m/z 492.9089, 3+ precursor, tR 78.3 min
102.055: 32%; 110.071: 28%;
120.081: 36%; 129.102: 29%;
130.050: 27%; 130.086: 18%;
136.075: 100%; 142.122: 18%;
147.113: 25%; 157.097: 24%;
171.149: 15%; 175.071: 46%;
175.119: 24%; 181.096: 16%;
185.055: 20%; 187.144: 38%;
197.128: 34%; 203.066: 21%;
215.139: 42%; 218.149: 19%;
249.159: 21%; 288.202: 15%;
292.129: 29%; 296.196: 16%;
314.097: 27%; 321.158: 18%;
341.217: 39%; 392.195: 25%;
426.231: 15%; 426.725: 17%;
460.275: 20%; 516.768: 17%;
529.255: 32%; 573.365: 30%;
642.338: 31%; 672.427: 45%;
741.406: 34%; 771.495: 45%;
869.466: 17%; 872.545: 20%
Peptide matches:
- DSELYQVLHAC(pam)K	0.99
Modified residues: propionamide on C11
Calculated monoisotopic mass: 1475.7079 Da
Explained intensity: 54%
Backbone bonds with an ion: 9 of 11
Protein match: Dihydropyrimidinase-related protein 5 (DPYSL5, Q9BPU6)
Residues: 171-182
Peak identities: 147.113 y1, 321.158 y2, 392.195 y3, 529.255 y4, 642.338 y5, 741.406 y6, 869.466 y7, 516.768 y8 2+, 203.066 b2, 129.102 y1-H2O, 130.086 y1-NH3, 426.725 y7-NH3 2+, 185.055 b2-H2O, 314.097 b3-H2O, 175.071 a2, 292.129 int(YQ), 341.217 int(QVL), 102.055 imm(E), 110.071 imm(H), 136.075 imm(Y)

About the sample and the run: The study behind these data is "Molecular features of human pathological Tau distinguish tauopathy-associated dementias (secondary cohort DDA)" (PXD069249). Biological source: Homo sapiens. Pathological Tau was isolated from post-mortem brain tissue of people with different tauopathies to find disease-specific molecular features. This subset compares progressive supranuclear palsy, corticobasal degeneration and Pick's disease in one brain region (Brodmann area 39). Sample conditions: material: brain tissue, Brodmann area 39; extract: sarkosyl-insoluble fraction; clinical group: corticobasal degeneration. Proteolysis was carried out with trypsin. The instrument was Q Exactive HF, and the fragmentation method was HCD.